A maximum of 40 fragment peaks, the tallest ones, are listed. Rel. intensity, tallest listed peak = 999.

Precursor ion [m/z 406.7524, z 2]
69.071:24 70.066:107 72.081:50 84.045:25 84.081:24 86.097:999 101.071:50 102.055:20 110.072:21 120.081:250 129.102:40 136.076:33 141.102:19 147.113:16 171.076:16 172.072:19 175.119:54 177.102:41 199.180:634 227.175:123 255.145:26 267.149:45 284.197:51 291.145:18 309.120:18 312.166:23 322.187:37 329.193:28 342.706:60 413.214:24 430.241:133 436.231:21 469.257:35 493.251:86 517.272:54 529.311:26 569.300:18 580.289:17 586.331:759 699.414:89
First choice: IIGVTGPR (near certain)
Elemental formula: C36H65N11O10
Theoretical neutral mass: 811.4916 Da
Intensity explained: 76%
Cleavages seen: 6 of 7
Annotated peaks: 175.119 -> y1; 329.193 -> y3; 430.241 -> y4; 529.311 -> y5; 586.331 -> y6; 699.414 -> y7; 227.175 -> b2; 284.197 -> b3; 255.145 -> y2-17; 312.166 -> y3-17; 413.214 -> y4-17; 569.300 -> y6-17; 199.180 -> a2; 70.066 -> Imm-P; 72.081 -> Imm-V; 86.097 -> Imm-L/I

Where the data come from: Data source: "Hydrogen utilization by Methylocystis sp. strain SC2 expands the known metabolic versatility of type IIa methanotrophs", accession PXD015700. Sample from Methylocystis hydrogenophila. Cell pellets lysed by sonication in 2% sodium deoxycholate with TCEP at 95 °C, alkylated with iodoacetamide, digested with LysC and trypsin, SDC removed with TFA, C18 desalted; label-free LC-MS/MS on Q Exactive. Experimental condition: strain: SC2; material: cells. Cleaved with trypsin. Instrument = Q Exactive.